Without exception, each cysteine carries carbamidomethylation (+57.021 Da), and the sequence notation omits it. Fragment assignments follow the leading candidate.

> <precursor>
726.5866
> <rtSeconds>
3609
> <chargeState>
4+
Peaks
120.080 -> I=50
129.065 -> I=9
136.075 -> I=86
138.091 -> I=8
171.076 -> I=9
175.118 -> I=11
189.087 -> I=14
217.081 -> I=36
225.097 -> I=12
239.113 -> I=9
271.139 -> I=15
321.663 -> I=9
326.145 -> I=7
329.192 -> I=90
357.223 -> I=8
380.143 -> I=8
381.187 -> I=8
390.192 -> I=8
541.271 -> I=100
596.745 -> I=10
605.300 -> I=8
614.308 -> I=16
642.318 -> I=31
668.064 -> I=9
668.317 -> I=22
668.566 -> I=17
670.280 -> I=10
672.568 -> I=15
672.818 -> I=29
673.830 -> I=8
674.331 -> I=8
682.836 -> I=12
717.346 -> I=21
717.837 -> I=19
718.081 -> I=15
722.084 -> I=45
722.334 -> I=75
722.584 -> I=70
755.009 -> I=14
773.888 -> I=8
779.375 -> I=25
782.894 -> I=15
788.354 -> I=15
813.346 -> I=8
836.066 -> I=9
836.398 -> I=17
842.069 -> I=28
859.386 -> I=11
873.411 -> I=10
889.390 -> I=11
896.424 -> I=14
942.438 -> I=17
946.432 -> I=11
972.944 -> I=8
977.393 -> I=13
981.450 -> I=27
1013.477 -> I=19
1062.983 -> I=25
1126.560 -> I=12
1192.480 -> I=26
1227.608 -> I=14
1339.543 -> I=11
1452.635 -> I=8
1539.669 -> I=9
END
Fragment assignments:
- 120.080: immonium F
- 136.075: immonium Y
- 175.118: y1
- 189.087: a2
- 217.081: b2
- 225.097: int. SH
- 239.113: int. HT
- 271.139: y5^2
- 321.663: y6^2
- 326.145: int. SHT
- 329.192: y3
- 380.143: b3
- 381.187: y7-18^2
- 390.192: y7^2
- 541.271: y5
- 596.745: b10^2
- 605.300: y11-18^2
- 614.308: y11^2
- 642.318: y6
- 670.280: b11^2
- 672.568: y23^4
- 672.818: y23^4 13C
- 673.830: y12-18^2
- 674.331: y12-18^2 13C
- 682.836: y12^2
- 717.346: y13-18^2
- 717.837: y13-17^2
- 722.084: p-18^4
- 722.334: p-17^4
- 722.584: p-17^4 13C
- 773.888: y14-18^2
- 779.375: y7
- 782.894: y14^2
- 788.354: b20^3
- 842.069: y22^3
- 889.390: b15^2
- 896.424: y23^3
- 942.438: y8
- 972.944: b17-17^2
- 977.393: b8
- 981.450: b17^2
- 1013.477: y9
- 1062.983: b18^2
- 1126.560: y10
- 1192.480: b10
- 1227.608: y11
- 1339.543: b11
- 1452.635: b12
- 1539.669: b13
Ranked matches:
* TDYPNRDDTNFLSHTLAYHTPDGPR, 99%
Mods: none
Chemical formula: C126H183N37O43
Protein: succinate dehydrogenase (sdhA, A0A060HMQ1)
Residues: 528-552
Species: Nitrososphaera viennensis
Neutral mass: 2902.317 Da

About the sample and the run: This sample is of Nitrososphaera viennensis EN76 origin. Protein digestion was performed with trypsin. MS instrument: Q Exactive HF | fragmentation: HCD.